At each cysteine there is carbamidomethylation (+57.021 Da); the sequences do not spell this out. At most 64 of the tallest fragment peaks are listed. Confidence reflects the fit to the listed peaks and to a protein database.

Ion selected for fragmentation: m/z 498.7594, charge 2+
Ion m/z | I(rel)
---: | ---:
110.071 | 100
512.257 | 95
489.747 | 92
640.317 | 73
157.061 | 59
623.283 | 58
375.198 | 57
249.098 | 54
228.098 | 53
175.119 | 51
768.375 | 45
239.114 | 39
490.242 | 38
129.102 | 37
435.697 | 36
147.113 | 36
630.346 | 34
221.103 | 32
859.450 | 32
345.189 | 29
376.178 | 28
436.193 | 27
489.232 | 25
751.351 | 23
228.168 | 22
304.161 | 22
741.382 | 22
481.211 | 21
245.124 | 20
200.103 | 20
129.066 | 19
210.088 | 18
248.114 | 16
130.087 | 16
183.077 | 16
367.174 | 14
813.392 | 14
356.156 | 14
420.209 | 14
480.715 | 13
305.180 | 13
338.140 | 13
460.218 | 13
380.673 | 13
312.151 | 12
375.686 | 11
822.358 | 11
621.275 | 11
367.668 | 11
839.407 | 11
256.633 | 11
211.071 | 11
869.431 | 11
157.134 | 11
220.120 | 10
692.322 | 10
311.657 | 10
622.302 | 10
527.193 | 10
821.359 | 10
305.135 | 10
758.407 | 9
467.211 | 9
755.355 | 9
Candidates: {"HTQPVESAK": 0.99}
Modified residues: none
Calculated mass: 995.5036 Da
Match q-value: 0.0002
Precursor neutral mass: 995.504 Da
Fragment matches: y1 (147.113), y3 (305.180), y6 (630.346), y7 (758.407), y8 (859.450), b2 (239.114), b3 (367.174), y1-H2O (129.102), y1-NH3 (130.087), y7-NH3 (741.382), b2-H2O (221.103), prec-H2O^2 (489.747), prec-NH3^2 (490.242), H immonium (110.071)

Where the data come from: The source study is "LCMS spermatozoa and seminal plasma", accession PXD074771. The sample is from Equus caballus. Paired proteomic comparison of seminal plasma and spermatozoa fractions obtained from the same ejaculates of adult stallions. The aim is to compare abundance-based functional specialization between the two semen compartments. Conditions of this sample: material: seminal plasma. Proteolysis: trypsin. MS2 spectra: HCD, acquired on Q Exactive HF.